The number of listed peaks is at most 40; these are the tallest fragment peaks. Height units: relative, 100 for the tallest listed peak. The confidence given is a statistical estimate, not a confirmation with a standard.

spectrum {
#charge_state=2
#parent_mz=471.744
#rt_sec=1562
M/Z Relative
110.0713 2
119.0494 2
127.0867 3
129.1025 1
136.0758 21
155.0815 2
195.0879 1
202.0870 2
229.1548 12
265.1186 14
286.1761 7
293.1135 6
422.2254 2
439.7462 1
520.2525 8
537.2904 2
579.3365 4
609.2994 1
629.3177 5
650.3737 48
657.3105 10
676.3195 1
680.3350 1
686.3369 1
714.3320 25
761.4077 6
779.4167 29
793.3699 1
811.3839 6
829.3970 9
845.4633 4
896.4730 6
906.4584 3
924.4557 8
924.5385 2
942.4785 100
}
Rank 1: YEARHGPL - 99%
Modified residues: none
Molecular formula: C42H63N13O12
Matched intensity: 88%
Order taken from the database: none
What each peak is: 110.0713 (H immonium), 127.0867 (int GP-CO), 136.0758 (Y immonium), 155.0815 (int GP), 195.0879 (int HG), 229.1548 (y2), 265.1186 (a2), 286.1761 (y3), 293.1135 (b2), 422.2254 (int ARHG), 520.2525 (b4), 579.3365 (y5), 629.3177 (a5), 650.3737 (y6), 657.3105 (b5), 686.3369 (a6), 714.3320 (b6), 761.4077 (y7-H2O), 779.4167 (y7), 793.3699 (b7-H2O), 811.3839 (b7), 942.4785 (p)

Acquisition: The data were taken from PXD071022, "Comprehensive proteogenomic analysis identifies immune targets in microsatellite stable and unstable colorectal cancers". Biological source: Homo sapiens. Conditions of this sample: material: primary tumor tissue (colon); clinical group: colorectal adenocarcinoma; extract: HLA class I peptides (W6/32 immunoprecipitation). Note that the peptides were measured with no protease digestion. Tandem mass spectra were obtained on Orbitrap Ascend.